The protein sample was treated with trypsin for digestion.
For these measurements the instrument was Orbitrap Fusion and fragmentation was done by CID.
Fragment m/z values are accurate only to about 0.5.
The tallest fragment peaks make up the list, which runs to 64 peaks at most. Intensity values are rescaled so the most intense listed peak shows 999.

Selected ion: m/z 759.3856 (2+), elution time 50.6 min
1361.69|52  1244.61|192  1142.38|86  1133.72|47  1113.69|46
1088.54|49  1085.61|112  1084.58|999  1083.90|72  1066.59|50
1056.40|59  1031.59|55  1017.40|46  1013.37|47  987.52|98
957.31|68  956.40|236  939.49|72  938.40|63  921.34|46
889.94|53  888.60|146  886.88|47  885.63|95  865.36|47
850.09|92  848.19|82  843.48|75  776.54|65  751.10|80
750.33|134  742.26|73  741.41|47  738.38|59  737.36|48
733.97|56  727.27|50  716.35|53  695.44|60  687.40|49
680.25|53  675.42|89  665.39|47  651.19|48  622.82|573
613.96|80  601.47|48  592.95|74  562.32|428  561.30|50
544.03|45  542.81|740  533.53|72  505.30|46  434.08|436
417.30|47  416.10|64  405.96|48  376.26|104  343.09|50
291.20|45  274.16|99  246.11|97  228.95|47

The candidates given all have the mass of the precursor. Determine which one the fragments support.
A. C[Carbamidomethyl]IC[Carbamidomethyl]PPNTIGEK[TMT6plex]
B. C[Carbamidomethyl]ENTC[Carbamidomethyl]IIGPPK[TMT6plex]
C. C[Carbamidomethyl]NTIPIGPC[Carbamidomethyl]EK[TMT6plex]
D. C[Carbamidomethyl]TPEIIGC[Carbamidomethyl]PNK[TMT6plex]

Answer: A
Looking at matched b and y ions, we get 17 for A, 5 for B, 6 for C and 3 for D.

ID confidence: 0.99
Fragment annotation: 246.11 = a(2), 274.16 = b(2), 376.26 = y(1), 416.10 = b(3)-18, 434.08 = b(3), 505.30 = y(2), 542.81 = y(8)^2, 562.32 = y(3), 622.82 = y(9)^2, 675.42 = y(4), 742.26 = b(6), 750.33 = parent-18^2, 776.54 = y(5), 938.40 = b(8)-18, 939.49 = b(8)-17, 956.40 = b(8), 957.31 = b(8) iso1, 987.52 = y(7), 1013.37 = b(9), 1066.59 = y(8)-18, 1084.58 = y(8), 1085.61 = y(8) iso1, 1142.38 = b(10), 1244.61 = y(9)